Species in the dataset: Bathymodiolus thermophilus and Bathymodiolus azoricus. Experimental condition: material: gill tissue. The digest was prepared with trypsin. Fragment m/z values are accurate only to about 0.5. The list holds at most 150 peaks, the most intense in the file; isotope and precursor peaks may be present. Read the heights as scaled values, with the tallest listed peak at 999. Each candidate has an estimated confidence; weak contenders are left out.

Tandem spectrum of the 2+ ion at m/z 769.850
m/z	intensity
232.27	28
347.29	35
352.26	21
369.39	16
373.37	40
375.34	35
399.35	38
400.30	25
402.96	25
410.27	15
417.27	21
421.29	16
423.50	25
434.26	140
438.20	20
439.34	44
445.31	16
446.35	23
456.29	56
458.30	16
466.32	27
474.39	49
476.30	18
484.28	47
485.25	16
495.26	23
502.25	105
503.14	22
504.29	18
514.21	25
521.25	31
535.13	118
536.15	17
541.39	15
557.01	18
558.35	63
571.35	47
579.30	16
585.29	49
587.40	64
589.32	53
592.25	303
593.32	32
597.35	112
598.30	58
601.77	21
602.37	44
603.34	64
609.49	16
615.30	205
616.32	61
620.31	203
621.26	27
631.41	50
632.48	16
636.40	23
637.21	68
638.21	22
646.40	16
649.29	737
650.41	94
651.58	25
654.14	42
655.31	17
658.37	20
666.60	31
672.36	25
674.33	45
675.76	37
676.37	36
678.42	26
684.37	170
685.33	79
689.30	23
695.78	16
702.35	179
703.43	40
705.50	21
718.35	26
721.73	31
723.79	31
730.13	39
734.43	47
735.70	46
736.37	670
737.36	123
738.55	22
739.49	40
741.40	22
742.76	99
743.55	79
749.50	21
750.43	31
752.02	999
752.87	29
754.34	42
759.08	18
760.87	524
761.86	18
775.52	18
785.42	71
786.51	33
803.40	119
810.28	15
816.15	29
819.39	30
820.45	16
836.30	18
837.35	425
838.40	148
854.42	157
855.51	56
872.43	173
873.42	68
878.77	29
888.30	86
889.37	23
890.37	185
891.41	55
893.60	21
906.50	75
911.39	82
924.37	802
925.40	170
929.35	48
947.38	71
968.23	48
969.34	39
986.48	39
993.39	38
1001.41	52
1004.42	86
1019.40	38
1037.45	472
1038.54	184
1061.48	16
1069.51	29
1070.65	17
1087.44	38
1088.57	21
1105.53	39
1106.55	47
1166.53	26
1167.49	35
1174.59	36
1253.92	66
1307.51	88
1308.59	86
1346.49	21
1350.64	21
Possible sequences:
#1 GIDSELSTSGGTSDGR: 99%
Modified residues: none
Intensity explained: 63%
Cleavages seen: 11 of 15
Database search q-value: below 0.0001
Order taken from the database: G1-S4, G15-R16
Annotated peaks:
924.37	y10+
649.29	y7+
736.37	y8+
760.87	precursor-H2O++
1037.45	y11+
837.35	y9+
592.25	y6+
615.30	b6+
890.37	b9+
1038.54	y11+ M+1
702.35	b7+
872.43	b9-H2O+
925.40	y10+ M+1
684.37	b7-H2O+
838.40	y9+ M+1
434.26	y4+
737.36	y8+ M+1
803.40	b8+
535.13	y5+
597.35	b6-H2O+
502.25	b5+
650.41	y7+ M+1
1307.51	b14+
1004.42	b11+
1308.59	b14+ M+1
685.33	b7-H2O+ M+1
785.42	b8-H2O+
947.38	b10+
873.42	b9-H2O+ M+1
587.40	a6+
616.32	b6+ M+1
891.41	b9+ M+1
929.35	b10-H2O+
484.28	b5-H2O+
674.33	a7+
703.43	b7+ M+1
986.48	b11-H2O+
1105.53	b12+
1087.44	b12-H2O+
1174.59	b13-H2O+
347.29	y3+
786.51	b8-H2O+ M+1
593.32	y6+ M+1
819.39	y9-H2O+
232.27	y2+
718.35	y8-H2O+
1166.53	y12+
503.14	b5+ M+1
1088.57	b12-H2O+ M+1
1346.49	b15-H2O+
1350.64	y14-H2O+
536.15	y5+ M+1
485.25	b5-H2O+ M+1
820.45	y9-H2O+ M+1